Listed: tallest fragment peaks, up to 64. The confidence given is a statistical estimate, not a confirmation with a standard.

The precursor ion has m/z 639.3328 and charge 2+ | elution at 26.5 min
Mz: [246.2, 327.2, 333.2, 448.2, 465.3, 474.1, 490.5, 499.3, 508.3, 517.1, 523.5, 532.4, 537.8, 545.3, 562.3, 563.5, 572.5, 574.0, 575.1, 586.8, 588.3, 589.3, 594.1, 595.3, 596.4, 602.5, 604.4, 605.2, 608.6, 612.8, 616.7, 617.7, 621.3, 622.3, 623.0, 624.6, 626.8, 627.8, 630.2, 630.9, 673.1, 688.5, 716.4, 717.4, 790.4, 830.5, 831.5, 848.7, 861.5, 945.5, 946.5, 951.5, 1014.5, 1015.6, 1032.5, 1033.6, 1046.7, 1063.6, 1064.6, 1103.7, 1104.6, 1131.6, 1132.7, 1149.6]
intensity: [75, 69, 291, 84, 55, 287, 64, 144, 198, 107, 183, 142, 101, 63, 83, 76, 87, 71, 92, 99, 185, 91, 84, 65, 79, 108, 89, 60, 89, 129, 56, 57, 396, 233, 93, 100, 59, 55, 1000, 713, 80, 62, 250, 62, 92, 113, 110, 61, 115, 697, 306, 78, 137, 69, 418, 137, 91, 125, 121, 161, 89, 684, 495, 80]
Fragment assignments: 630.2 -> prec-H2O++, 945.5 -> b7, 1131.6 -> b9, 1132.7 -> b9 iso1, 1032.5 -> b8, 946.5 -> b7 iso1, 333.2 -> y3, 716.4 -> b5, 588.3 -> b4, 1014.5 -> b8-H2O, 1033.6 -> b8 iso1, 830.5 -> b6, 589.3 -> b4 iso1, 448.2 -> y4, 562.3 -> y5, 951.5 -> y8, 246.2 -> y2, 327.2 -> b2, 545.3 -> y5-NH3, 717.4 -> b5 iso1, 688.5 -> a5
Candidate sequences:
1. (cam)-RLFNQNDSVK (85%)
2. other (15%)
Modified residues: carbamidomethylation on the N-terminus
Elemental formula: C54H88N18O18
Explained intensity: 50%
Cleavages seen: 7 of 9
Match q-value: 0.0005
Protein match: 5-methyltetrahydropteroyltriglutamate--homocysteine methyltransferase (metE, A6QE38)
Protein positions: 356-365
Residues whose order the peaks leave open: R1-L2, F3-N4

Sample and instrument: Organism(s): Staphylococcus aureus subsp. aureus str. Newman. Sample conditions: strain: Newman; material: cells; medium: chemically defined medium without methionine; treatment: methionine addition after methionine deprivation; dose: 10 mM methionine; time: 60 min after methionine addition; method: Orbitrap Elite, label-free. Digestion of the proteins employed trypsin. Fragmented using CID. Fragment tolerance: 0.5 m/z.